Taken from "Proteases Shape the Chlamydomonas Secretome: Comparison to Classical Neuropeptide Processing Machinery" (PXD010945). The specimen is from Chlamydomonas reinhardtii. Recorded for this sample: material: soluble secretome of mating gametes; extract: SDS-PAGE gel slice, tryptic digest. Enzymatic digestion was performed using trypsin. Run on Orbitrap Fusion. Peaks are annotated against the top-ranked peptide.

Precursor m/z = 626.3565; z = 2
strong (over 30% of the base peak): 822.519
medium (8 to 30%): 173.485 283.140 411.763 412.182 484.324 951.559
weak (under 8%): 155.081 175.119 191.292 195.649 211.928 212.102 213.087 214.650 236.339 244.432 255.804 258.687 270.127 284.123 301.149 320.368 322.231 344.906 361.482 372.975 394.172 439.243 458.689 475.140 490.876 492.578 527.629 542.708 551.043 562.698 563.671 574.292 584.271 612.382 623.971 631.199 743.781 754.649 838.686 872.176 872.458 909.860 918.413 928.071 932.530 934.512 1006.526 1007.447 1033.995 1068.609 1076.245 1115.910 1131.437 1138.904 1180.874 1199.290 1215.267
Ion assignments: y1 = 175.119; y4 = 484.324; y5 = 612.382; y7 = 822.519; y7^2 = 411.763; y8 = 951.559; b4 = 301.149; b4-H2O = 283.140; b5-H2O = 412.182
Putative IDs:
1. AGATEPLQPLVR 0.90
Molecular formula: C55H94N16O17 | Theoretical neutral mass: 1250.6983 Da | Mass error: +0.1 ppm | Share of listed intensity explained: 39% | Bonds covered: 5 of 11 | Order taken from the database: A1-T4, P6-L7, P9-V11